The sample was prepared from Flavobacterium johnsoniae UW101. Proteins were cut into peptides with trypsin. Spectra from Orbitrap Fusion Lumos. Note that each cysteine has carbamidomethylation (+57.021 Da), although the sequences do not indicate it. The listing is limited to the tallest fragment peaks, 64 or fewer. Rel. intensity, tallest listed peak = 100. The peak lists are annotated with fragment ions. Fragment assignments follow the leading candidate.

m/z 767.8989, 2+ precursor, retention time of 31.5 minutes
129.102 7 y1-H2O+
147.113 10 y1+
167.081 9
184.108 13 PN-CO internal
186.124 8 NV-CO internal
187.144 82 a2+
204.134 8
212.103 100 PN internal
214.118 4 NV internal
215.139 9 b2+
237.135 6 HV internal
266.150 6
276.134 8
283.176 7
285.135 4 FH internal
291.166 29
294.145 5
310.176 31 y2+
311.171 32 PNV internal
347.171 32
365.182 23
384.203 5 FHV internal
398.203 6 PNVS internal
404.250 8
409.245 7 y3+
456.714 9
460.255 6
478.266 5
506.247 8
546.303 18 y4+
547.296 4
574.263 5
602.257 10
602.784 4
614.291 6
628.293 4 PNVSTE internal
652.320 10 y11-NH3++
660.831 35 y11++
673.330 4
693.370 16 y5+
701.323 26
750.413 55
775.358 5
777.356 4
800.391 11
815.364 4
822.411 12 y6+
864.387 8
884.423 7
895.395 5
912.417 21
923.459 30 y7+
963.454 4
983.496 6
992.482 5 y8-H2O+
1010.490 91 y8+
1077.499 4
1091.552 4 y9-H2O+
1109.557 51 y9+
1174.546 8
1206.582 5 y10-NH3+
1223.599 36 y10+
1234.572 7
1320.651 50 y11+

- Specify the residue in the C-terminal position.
  Lysine, written K.

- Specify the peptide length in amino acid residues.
  13 residues in total.

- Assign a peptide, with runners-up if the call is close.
  TIPNVSTEFHVYK (99%)